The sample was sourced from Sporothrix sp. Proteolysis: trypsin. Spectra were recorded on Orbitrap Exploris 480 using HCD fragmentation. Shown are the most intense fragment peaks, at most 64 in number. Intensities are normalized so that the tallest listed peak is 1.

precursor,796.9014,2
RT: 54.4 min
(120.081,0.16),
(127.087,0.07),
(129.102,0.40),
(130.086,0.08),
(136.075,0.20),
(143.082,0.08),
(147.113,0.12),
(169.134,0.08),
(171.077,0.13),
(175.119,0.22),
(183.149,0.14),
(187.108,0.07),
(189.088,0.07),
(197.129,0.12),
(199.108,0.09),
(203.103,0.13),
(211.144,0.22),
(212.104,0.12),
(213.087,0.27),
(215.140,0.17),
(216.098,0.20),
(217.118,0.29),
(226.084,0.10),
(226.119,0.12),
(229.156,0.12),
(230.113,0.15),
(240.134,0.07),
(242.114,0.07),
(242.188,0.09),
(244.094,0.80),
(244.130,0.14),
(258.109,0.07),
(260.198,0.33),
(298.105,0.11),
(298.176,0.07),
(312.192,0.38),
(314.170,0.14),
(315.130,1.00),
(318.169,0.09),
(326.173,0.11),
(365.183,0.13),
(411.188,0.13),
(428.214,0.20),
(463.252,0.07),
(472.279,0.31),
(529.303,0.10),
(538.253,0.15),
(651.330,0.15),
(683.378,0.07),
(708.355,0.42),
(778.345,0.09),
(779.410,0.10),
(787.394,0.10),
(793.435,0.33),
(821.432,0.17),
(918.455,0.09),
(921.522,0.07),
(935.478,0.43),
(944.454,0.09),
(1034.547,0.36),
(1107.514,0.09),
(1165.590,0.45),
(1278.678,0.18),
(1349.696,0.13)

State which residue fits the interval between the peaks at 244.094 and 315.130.
The two peaks differ by 71.036; this matches alanine (A), residue mass 71.037.

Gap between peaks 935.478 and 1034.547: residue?
The spacing of 99.069 matches valine (V), whose residue mass is 99.068.

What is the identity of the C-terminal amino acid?
Lysine, symbol K.

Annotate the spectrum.
m/z 147.113: y1 +K
m/z 463.252: y5
m/z 651.330: y7 +ST
m/z 708.355: y8 +G
m/z 821.432: y9 +I
m/z 935.478: y10 +N
m/z 1034.547: y11 +V
m/z 1165.590: y12 +M
m/z 1278.678: y13 +I
m/z 1349.696: y14 +A
m/z 244.094: b2 +NE
m/z 315.130: b3 +A
m/z 428.214: b4 +I
m/z 129.102: y1-H2O
m/z 130.086: y1-NH3
m/z 918.455: y10-NH3
m/z 226.084: b2-H2O
m/z 298.105: b3-NH3
m/z 411.188: b4-NH3
m/z 216.098: a2
m/z 171.077: ST-H2O internal
m/z 189.088: ST internal
m/z 212.104: TGA-H2O internal
m/z 230.113: TGA internal
m/z 314.170: EAI internal

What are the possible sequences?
{"NEAIMVNIGSTSTGAK": "99%"}

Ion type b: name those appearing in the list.
b2, b3 and b4.

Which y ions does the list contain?
y1, y5, y7, y8, y9, y10, y11, y12, y13 and y14.

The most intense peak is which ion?
The annotation at m/z 315.130 is b3, which stands for the first 3 residues (NEA), charge 1+.

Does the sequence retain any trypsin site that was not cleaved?
There are none.